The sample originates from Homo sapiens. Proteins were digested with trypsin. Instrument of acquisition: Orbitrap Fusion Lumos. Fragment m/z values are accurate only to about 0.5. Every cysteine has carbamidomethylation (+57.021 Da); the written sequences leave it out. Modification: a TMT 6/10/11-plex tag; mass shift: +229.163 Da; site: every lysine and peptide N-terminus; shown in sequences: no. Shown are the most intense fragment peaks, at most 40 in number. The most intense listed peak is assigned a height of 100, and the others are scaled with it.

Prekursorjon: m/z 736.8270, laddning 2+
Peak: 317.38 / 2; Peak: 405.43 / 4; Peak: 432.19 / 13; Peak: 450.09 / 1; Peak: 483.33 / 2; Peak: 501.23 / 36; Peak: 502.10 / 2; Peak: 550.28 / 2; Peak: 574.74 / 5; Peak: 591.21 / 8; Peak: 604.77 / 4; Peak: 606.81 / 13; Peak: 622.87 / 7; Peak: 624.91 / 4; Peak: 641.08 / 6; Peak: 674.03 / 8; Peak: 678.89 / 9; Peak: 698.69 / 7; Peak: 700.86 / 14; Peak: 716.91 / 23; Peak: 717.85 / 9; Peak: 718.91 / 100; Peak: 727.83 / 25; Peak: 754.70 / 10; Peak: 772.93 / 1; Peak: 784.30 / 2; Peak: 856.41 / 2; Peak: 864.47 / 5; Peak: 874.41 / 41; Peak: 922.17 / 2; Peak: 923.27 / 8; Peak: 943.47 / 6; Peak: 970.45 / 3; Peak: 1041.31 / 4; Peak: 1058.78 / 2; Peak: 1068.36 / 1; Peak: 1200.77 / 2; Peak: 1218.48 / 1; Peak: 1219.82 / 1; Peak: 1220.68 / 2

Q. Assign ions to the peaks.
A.
- 591.21: y5
- 874.41: y8 +PSV
- 1041.31: y9 +S[Phospho]
- 432.19: b2 +SD
- 856.41: y8-18
- 943.47: y9-98
- 501.23: b3-98
- 784.30: b6-98
- 864.47: b6-18
- 970.45: b8-98
- 727.83: prec-18^2+
- 502.10: b3-98 iso1

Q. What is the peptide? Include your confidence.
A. SDS[Phospho]PSVGETER
Match probability: 99%

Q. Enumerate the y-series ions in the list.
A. y5, y8 and y9.

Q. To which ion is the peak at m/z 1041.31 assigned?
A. The ion observed at m/z 1041.31 is y9. It represents the last 9 residues (SPSVGETER), charge 1+.

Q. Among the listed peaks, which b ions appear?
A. b2.

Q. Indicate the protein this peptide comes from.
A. Poly(A) polymerase gamma (PAPOLG, Q9BWT3), residues 550 to 560.